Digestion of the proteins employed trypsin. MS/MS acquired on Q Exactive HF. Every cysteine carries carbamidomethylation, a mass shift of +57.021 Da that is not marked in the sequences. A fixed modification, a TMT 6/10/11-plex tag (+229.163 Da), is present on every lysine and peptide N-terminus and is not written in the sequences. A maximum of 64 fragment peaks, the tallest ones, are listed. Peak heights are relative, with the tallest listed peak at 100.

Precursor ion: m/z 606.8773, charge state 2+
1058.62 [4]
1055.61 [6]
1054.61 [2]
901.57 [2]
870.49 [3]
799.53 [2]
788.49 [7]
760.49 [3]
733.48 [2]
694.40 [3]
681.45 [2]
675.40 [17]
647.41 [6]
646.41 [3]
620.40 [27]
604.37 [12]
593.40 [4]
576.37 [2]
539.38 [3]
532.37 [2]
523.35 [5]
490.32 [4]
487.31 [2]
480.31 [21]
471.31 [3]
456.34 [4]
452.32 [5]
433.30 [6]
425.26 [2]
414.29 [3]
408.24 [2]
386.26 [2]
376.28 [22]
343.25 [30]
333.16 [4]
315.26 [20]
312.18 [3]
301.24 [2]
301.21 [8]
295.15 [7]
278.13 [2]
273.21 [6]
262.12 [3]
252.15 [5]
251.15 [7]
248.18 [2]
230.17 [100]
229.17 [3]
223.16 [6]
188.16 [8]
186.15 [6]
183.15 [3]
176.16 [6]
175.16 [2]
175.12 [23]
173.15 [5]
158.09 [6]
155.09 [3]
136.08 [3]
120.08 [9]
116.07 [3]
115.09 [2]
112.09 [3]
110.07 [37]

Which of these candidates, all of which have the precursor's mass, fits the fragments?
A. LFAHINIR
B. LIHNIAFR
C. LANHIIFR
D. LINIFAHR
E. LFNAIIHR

LFNAIIHR, listed as E.

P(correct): 99%
Peak identities: tag ion 230.17 | imm(H) 110.07 | b1 343.25 | y1 175.12 | a1 315.26 | b4 675.40 | b3 604.37 | imm(F) 120.08 | y2-NH3 295.15 | b5 788.49 | a4 647.41 | y1-NH3 158.09 | b2 490.32 | internal FNA 333.16 | y2 312.18 | a5 760.49 | imm(R-NH3) 112.09 | a3 576.37 | y3 425.26 | b6 901.57 | y3-NH3 408.24